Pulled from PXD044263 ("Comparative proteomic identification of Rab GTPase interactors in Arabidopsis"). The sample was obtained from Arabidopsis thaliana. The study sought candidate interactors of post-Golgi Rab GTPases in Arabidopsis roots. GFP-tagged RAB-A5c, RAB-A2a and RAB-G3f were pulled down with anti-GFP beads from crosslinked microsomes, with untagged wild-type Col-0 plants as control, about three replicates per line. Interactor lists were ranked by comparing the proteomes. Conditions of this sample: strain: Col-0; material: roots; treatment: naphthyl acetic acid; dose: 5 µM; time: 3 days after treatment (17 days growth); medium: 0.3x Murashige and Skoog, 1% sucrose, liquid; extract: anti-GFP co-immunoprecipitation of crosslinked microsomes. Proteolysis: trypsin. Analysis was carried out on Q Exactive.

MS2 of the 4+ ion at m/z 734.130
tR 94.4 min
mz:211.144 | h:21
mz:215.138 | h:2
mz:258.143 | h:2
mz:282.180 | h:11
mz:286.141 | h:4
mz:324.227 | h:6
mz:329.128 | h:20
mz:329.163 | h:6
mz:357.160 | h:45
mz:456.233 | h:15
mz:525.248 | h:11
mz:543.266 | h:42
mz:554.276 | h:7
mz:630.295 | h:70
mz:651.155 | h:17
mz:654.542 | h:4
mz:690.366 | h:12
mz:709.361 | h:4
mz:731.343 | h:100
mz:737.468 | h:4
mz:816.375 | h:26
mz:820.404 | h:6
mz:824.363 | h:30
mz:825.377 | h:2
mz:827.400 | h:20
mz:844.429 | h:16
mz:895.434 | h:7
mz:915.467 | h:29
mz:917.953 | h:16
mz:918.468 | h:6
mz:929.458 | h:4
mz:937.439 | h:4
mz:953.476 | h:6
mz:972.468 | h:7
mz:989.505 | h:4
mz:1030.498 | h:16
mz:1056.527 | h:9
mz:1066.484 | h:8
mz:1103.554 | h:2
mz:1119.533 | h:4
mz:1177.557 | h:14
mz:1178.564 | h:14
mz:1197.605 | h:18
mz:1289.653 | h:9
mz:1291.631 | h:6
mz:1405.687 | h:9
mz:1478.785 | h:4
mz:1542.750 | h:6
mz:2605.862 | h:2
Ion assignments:
m/z 215.138: internal IT
m/z 282.180: b3
m/z 329.128: internal C(cam)PA
m/z 357.160: internal PVC(cam)
m/z 456.233: y4
m/z 525.248: y5-H2O
m/z 543.266: y5
m/z 630.295: y6
m/z 709.361: b7
m/z 731.343: y7
m/z 827.400: y8-NH3
m/z 844.429: y8
m/z 915.467: y9
m/z 1030.498: y10
m/z 1056.527: y20^2
m/z 1177.557: y11
m/z 1178.564: y11 isotope
Putative peptide: IAPVC(cam)PAIADAITVHNLFDALTSSSGHR [0.90]
Modifications: carbamidomethylation on C5; Theoretical neutral mass: 2932.4865 Da; Bond coverage: 11 of 27; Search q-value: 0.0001; Measured neutral mass: 2932.491 Da; Stretches of unproven order: I1-P3, V4-A7, A9-L17, S25-R28